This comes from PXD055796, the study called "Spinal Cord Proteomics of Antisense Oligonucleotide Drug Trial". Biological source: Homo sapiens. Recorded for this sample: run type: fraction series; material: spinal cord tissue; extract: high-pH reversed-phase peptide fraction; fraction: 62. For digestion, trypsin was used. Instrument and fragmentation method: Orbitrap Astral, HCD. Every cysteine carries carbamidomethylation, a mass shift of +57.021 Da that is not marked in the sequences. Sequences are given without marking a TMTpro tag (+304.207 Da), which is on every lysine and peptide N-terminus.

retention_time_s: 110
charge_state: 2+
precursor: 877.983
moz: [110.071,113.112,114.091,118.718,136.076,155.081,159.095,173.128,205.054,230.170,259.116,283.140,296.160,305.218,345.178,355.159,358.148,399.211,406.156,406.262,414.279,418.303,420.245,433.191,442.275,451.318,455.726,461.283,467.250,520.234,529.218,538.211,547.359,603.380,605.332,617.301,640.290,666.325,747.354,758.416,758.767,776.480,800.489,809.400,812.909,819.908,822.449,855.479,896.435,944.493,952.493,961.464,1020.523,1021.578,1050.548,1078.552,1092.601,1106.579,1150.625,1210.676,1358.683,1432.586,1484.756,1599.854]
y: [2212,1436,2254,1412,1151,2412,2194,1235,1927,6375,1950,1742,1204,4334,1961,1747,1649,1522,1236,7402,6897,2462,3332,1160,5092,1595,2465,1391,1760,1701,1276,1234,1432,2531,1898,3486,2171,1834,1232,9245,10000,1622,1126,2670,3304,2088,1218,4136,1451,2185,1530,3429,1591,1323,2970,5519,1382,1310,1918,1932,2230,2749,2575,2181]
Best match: HYEGSTVPEK
Confidence: high, 99%
Modifications: only the fixed ones; Elemental formula: C66[13C]14H125N15[15N]4O24; Theoretical neutral mass: 1753.9496 Da; Backbone bonds with an ion: 6 of 9; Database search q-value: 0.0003; Protein's organism: Homo sapiens; Observed mass: 1753.951 Da; Order not fixed by the main ion series: G4-T6, P8-E9
Peak annotations: [(110.071, "imm(H)"), (136.076, "imm(Y)"), (414.279, "a1"), (442.275, "b1"), (451.318, "y1"), (605.332, "b2"), (776.480, "y4"), (961.464, "b6-H2O"), (1021.578, "y7"), (1050.548, "a7"), (1078.552, "b7"), (1150.625, "y8")]